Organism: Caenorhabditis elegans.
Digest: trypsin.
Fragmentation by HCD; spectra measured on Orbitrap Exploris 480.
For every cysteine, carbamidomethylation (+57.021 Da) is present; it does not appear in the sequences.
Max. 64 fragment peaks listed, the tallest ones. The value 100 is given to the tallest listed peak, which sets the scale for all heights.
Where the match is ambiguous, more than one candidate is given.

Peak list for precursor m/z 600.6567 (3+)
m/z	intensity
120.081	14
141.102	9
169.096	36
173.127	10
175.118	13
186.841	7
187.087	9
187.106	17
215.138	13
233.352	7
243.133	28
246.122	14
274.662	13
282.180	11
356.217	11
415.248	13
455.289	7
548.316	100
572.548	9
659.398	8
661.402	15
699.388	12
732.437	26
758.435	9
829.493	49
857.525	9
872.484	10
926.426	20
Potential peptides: {"LEIVNADDTPALPIYR": "high, 99%"}
PTMs: none
Mass error: +1.0 ppm
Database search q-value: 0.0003
Measured neutral mass: 1798.948 Da
Residues whose order the peaks leave open: L1-E2, N5-T9, P13-Y15
Fragment matches: {"548.316": "y4", "829.493": "y7", "169.096": "int(PA)", "243.133": "b2", "732.437": "y6", "661.402": "y5", "274.662": "y4²⁺", "415.248": "y7²⁺", "175.118": "y1", "215.138": "a2", "282.180": "int(PAL)", "356.217": "b3", "141.102": "int(PA-CO)", "455.289": "b4"}